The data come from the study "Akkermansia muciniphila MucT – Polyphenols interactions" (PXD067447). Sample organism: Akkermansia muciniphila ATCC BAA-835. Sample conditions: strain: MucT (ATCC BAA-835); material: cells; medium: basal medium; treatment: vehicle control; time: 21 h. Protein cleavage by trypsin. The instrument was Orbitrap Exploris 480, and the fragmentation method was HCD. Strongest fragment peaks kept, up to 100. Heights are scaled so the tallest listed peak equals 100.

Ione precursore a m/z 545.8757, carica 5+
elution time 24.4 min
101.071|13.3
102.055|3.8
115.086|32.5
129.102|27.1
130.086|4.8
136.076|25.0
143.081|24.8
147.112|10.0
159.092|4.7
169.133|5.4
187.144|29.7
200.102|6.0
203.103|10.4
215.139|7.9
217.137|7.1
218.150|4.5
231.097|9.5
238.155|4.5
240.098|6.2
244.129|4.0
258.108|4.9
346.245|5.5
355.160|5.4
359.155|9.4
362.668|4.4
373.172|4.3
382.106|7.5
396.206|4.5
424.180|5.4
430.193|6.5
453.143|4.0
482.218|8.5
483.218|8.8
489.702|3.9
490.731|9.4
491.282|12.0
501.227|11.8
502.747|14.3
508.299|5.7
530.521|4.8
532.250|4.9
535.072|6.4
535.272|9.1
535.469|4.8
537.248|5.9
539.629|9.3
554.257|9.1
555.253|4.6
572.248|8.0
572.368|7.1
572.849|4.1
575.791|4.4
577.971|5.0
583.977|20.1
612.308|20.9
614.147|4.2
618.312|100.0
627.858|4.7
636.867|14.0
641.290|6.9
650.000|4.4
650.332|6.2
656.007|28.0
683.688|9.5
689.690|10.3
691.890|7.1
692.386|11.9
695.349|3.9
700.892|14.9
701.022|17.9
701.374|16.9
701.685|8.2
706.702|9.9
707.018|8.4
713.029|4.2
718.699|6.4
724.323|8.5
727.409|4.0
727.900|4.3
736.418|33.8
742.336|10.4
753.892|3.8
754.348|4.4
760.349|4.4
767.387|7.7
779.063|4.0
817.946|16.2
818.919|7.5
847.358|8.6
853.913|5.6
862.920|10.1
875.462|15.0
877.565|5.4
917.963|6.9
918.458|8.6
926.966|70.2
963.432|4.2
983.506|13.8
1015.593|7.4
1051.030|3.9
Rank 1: AATEQASTICDYAQEKGEVIRDKAK
How sure: firm
PTMs: none
Error: +1.2 ppm
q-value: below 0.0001
Protein match: DUF883 domain-containing protein (Amuc_0162, B2ULW2)
Position in protein: 49-73
Protein's organism: Akkermansia muciniphila
Measured neutral mass: 2724.342 Da
Order not shown by the fragments: E15-K16, G17-D22
Assigned peaks: y1 (147.11); y2 (218.15); y3 (346.25); y9 (1015.59); y9^2 (508.30); y11^2 (636.87); y12^2 (700.89); y13^2 (736.42); y13^3 (491.28); y14^2 (817.95); y15^2 (875.46); y15^3 (583.98); y16^2 (926.97); y16^3 (618.31); y17^2 (983.51); y17^3 (656.01); y18^3 (689.69); y19^3 (718.70); b2 (143.08); b3 (244.13); b4 (373.17); b5 (501.23); b8 (760.35); y1-H2O (129.10); y1-NH3 (130.09); y11-H2O^2 (627.86); y12-H2O^2 (691.89); y12-NH3^2 (692.39); y13-H2O^2 (727.41); y13-NH3^2 (727.90); y16-H2O^2 (917.96); y16-NH3^2 (918.46); b4-H2O (355.16); b5-H2O (483.22); b6-H2O (554.26); b7-H2O (641.29); b8-H2O (742.34); a2 (115.09); internal TI-CO (187.14); internal QA (200.10); internal TE-CO (203.10); internal TI (215.14); internal TE (231.10); internal EQ-H2O (240.10); internal EQ (258.11); internal TEQ (359.16); internal CDY (382.11); internal ATEQ (430.19); internal CDYA (453.14); Imm-Q (101.07); Imm-E (102.06); Imm-Y (136.08)